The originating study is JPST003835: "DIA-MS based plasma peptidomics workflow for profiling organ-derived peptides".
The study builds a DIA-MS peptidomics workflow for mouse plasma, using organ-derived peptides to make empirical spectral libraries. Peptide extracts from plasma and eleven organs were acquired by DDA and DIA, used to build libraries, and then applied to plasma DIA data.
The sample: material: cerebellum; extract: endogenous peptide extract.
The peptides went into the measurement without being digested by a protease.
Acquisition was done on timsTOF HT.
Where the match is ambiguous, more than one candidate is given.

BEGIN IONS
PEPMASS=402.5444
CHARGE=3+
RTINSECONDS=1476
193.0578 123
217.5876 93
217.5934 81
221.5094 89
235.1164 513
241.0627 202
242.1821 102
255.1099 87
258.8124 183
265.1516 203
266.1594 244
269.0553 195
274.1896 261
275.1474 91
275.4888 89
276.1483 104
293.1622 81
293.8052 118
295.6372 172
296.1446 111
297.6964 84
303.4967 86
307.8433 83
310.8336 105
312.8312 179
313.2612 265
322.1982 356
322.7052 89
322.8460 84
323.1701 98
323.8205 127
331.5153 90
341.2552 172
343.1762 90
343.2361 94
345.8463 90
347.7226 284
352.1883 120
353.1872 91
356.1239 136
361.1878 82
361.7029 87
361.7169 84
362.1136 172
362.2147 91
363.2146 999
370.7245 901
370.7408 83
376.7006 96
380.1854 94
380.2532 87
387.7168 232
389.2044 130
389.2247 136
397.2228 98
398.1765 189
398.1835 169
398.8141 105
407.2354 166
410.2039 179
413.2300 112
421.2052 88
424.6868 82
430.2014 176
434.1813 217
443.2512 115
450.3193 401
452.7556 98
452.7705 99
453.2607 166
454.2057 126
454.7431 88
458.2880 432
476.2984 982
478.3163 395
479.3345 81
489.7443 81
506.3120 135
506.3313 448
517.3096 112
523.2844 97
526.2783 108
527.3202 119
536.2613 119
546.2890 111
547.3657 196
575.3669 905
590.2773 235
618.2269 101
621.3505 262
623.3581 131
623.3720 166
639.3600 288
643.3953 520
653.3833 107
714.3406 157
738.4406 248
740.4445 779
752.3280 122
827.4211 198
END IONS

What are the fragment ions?
y6++ (370.7245), y6 (740.4445), y5 (643.3953), y4 (506.3313), y5++ (322.1982), y2 (265.1516), y9++ (546.2890), y6-NH3++ (362.2147)

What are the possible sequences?
NGMYPHKLVF (98%)

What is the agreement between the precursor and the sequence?
We calculate m/z 402.5427, so the error is +4.2 ppm.

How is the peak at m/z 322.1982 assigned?
That's y5++ at m/z 322.1982, in other words the last 5 residues (HKLVF), charge 2+.